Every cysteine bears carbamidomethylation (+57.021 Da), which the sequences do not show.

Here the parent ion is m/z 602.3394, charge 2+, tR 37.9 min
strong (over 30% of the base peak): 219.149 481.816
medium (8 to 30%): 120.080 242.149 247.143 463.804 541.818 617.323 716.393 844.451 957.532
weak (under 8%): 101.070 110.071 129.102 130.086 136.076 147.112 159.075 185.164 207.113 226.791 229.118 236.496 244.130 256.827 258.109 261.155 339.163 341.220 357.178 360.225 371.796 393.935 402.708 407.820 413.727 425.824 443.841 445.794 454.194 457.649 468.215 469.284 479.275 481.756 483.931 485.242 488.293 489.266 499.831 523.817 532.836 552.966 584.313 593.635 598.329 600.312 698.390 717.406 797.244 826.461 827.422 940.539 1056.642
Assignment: FVIQVQEVNK
Posterior probability: 0.99
Molecular formula: C55H90N14O16
Theoretical neutral mass: 1202.6659 Da
Bonds covered: 8 of 9
Source protein: Tenascin (TNC, P24821)
Residues: 1377-1386
Measured neutral mass: 1202.664 Da
Interpreted peaks: 147.112 = y1, 261.155 = y2, 489.266 = y4, 617.323 = y5, 716.393 = y6, 957.532 = y8, 479.275 = y8^2+, 247.143 = b2, 360.225 = b3, 844.451 = b7, 129.102 = y1-18, 130.086 = y1-17, 244.130 = y2-17, 413.727 = y7-18^2+, 698.390 = b6-17, 827.422 = b7-17, 219.149 = a2, 229.118 = int(EV), 242.149 = int(IQ), 258.109 = int(QE), 339.163 = int(VQE-18), 341.220 = int(VIQ), 357.178 = int(VQE), 101.070 = immonium Q, 120.080 = immonium F

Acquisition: The biological source of the sample is Homo sapiens. These are HCD spectra.